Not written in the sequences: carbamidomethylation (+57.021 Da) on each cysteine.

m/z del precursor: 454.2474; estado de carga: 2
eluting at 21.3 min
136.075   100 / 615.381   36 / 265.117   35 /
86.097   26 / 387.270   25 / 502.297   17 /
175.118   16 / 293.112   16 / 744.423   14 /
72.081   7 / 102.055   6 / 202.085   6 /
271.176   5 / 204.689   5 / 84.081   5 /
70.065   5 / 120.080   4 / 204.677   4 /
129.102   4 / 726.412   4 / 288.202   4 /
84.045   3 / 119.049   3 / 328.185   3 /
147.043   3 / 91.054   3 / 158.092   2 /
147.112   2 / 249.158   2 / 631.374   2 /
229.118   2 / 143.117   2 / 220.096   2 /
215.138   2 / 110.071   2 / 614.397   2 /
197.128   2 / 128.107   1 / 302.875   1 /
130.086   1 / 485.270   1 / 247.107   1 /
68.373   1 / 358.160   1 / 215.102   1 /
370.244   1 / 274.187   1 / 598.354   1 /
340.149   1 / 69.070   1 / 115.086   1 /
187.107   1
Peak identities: 175.118 = y(1), 288.202 = y(2), 387.270 = y(3), 502.297 = y(4), 615.381 = y(5), 744.423 = y(6), 293.112 = b(2), 158.092 = y(1)-NH3, 271.176 = y(2)-NH3, 370.244 = y(3)-NH3, 485.270 = y(4)-NH3, 598.354 = y(5)-NH3, 726.412 = y(6)-H2O, 265.117 = a(2), 187.107 = int(N[+0.9840]V-CO), 215.102 = int(N[+0.9840]V), 229.118 = int(IN[+0.9840]), 328.185 = int(IN[+0.9840]V), 340.149 = int(EIN[+0.9840]-H2O), 358.160 = int(EIN[+0.9840]), 72.081 = imm V, 84.045 = imm E-H2O, 86.097 = imm L/I, 102.055 = imm E, 136.075 = imm Y
What it could be:
- YEIN[+0.9840]VLR, probability 0.99
Calculated monoisotopic mass: 906.4811 Da
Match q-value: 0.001
Source protein: Troponin T, cardiac muscle (Tnnt2, P50752)
Protein positions: 272-278
Observed mass: 906.480 Da

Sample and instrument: The specimen is from Mus musculus. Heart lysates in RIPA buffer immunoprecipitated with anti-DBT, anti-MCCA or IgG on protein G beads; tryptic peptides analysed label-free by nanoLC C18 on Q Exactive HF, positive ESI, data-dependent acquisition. Sample details: genotype: wild type; treatment: anti-MCCA antibody pull-down. For digestion, trypsin was used. The fragments were produced by HCD.